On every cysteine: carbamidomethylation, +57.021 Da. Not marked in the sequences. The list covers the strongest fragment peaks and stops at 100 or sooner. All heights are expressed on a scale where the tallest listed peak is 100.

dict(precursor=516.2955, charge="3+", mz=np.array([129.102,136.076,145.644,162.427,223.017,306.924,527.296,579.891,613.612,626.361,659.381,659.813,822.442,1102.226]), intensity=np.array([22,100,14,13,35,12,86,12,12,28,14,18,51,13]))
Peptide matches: {"RAALDVVYQRLDK": "high"}
Modified residues: none
Calculated monoisotopic mass: 1545.8627 Da
Error: +1.3 ppm
Bond coverage: 4 of 12
Protein match: Putative superfamily I DNA and RNA helicase (NVIE_009130, A0A060HHV4)
Location: 451-463
Species: Nitrososphaera viennensis
Peak annotations:
| m/z | ion |
|---|---|
| 129.10 | y1-H2O |
| 136.08 | imm(Y) |
| 527.30 | b5 |
| 626.36 | b6 |
| 659.38 | y5 |
| 822.44 | y6 |

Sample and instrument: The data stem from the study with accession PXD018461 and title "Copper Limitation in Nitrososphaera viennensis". The specimen is from Nitrososphaera viennensis EN76. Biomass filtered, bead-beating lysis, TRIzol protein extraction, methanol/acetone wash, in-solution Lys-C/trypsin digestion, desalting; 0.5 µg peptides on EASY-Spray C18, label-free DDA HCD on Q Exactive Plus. Experimental condition: strain: EN76; material: cells; treatment: copper limitation (TETA chelator); time: 13 days; extract: TRIzol protein extract. Proteins were subjected to digestion with trypsin. MS instrument: Q Exactive Plus. Charge deconvolution was applied to those fragments whose charge was readable.